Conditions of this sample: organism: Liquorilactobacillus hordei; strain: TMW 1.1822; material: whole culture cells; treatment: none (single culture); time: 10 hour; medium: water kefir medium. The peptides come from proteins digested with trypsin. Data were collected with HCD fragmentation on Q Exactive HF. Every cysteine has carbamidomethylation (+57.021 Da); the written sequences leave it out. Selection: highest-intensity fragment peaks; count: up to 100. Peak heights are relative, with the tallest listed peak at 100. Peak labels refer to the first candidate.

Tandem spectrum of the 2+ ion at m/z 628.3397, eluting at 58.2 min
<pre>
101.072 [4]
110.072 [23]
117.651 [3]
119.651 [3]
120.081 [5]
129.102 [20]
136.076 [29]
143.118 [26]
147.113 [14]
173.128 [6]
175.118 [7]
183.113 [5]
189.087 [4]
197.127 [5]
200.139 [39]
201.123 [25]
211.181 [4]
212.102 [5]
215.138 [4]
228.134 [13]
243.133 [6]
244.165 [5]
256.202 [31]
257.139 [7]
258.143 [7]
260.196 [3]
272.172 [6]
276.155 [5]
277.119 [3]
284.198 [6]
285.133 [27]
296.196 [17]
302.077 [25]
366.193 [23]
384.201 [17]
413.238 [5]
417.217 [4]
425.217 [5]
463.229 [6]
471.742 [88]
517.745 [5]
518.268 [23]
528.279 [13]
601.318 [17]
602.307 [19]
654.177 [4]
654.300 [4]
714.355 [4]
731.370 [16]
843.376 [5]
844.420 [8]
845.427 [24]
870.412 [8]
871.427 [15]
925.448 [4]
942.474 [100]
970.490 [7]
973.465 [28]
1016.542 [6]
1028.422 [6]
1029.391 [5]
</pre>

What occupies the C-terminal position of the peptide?
R = arginine.

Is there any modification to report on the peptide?
No, none.

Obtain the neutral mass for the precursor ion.
M = (m/z − 1.00728) × 2 = 1254.665 Da.

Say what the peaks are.
175.118  y1 +R
417.217  y4 +NAG
518.268  y5 +T
731.370  y7 +NV
366.193  y7(2+)
845.427  y8 +N
942.474  y9 +P
471.742  y9(2+)
528.279  y10(2+) +I
201.123  b2 +IS
714.355  y7-NH3
925.448  y9-NH3
463.229  y9-NH3(2+)
183.113  b2-H2O
296.196  b3-H2O
173.128  a2
212.102  internal PN
425.217  internal PNNV

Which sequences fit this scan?
ISIPNNVTNAGR - 99%

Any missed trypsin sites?
None were missed.

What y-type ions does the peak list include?
y1, y4, y5, y7, y8, y9 and y10.

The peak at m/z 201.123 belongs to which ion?
For m/z 201.123, the assignment is b2: the first 2 residues (IS), charge 1+.